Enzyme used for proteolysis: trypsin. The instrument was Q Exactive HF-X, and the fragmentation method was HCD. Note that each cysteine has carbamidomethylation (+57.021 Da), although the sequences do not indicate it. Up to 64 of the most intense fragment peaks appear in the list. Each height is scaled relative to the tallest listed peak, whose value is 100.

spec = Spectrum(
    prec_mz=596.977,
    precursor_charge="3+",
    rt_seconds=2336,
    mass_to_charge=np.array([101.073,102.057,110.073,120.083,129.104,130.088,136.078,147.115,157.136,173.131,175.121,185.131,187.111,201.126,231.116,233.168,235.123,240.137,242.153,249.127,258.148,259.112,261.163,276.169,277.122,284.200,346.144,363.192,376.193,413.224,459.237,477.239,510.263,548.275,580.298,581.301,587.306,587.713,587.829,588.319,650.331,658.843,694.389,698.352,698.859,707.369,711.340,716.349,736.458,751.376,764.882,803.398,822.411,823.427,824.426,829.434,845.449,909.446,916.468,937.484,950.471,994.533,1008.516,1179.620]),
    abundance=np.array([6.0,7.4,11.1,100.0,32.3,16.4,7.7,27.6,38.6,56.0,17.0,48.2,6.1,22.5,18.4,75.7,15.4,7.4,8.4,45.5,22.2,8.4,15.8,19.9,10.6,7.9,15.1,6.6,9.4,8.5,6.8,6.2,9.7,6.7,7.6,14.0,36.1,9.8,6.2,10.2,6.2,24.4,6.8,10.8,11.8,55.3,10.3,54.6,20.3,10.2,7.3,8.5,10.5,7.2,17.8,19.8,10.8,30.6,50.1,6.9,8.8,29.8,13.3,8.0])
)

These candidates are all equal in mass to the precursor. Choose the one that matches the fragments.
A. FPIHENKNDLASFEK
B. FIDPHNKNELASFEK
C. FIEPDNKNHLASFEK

B: FIDPHNKNELASFEK. Matched b and y ions stand at 6 for A, 12 for B and 7 for C.

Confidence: 99%
Annotated peaks: imm E at 102.057, imm H at 110.073, imm F at 120.083, y1-H2O at 129.104, y1-NH3 at 130.088, y1 at 147.115, a2 at 233.168, y2-H2O at 258.148, b2 at 261.163, b3 at 376.193, y4 at 510.263, b9++ at 548.275, y5 at 581.301, y11-NH3++ at 650.331, y11++ at 658.843, y6 at 694.389, y12-NH3++ at 698.859, y12++ at 707.369, y13++ at 764.882, y7 at 823.427, y8 at 937.484, y10 at 1179.620
Probable co-eluting peptide: ALVSATEM[+15.9949]LNK/2 at m/z 596.82, with b2 at 185.131, b3 at 284.200, y6 at 751.376, y7 at 822.411, y8 at 909.446, y9 at 1008.516